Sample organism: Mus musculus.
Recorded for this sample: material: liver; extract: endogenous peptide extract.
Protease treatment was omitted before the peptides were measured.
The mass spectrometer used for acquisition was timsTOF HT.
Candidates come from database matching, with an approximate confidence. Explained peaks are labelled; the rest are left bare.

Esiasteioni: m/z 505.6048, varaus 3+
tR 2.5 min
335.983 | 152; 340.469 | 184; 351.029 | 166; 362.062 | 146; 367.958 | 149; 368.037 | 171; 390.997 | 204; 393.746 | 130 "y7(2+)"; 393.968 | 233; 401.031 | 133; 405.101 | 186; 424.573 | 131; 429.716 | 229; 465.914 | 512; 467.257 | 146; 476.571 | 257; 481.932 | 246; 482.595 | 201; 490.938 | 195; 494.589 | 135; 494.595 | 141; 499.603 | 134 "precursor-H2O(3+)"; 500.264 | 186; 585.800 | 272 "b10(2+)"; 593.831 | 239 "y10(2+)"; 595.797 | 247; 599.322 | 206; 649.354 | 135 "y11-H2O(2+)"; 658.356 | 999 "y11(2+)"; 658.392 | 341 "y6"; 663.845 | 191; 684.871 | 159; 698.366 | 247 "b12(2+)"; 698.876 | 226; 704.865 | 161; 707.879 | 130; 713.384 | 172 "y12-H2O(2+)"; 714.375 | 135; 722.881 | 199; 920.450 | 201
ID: AQEDREKGQKPKT
How sure: 0.99
Modified residues: none | Theoretical neutral mass: 1513.7849 Da | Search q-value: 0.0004 | Observed mass: 1513.793 Da